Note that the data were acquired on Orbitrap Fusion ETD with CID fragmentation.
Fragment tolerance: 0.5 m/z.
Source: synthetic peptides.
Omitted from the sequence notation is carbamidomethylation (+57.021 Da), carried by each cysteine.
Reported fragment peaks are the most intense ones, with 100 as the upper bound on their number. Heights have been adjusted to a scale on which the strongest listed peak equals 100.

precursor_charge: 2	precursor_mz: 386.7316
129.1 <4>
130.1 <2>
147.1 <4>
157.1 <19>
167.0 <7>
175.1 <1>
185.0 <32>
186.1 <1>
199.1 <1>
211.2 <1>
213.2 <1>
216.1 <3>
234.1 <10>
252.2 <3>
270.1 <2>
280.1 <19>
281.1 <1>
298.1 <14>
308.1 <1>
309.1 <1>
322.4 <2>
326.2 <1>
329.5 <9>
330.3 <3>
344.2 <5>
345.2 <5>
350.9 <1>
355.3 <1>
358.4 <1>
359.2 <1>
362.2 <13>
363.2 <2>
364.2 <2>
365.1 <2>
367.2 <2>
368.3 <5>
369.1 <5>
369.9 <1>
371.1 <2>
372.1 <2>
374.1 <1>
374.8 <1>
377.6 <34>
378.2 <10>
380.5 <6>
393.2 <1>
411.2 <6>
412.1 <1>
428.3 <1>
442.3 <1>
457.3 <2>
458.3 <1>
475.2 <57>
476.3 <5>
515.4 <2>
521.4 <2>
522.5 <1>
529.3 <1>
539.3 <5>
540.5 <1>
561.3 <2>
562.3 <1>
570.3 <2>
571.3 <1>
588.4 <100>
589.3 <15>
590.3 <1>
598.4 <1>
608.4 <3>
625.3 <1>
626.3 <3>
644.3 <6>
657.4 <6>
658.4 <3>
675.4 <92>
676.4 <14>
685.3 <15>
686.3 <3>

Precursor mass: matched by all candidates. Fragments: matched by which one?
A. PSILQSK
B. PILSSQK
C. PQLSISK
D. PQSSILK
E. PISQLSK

Best fit: A
For the b and y ions, the match counts are 11 for A, 7 for B, 5 for C, 3 for D and 9 for E.

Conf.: confident
Fragment matches:
129.1	y1-H2O
147.1	y1
157.1	a2
167.0	b2-H2O
185.0	b2
216.1	y2-H2O
234.1	y2
280.1	b3-H2O
298.1	b3
344.2	y3-H2O
345.2	y3-NH3
362.2	y3
363.2	y3+i
377.6	precursor-H2O²⁺
411.2	b4
412.1	b4+i
475.2	y4
476.3	y4+i
539.3	b5
540.5	b5+i
588.4	y5
589.3	y5+i
608.4	b6-H2O
626.3	b6
657.4	y6-H2O
675.4	y6
676.4	y6+i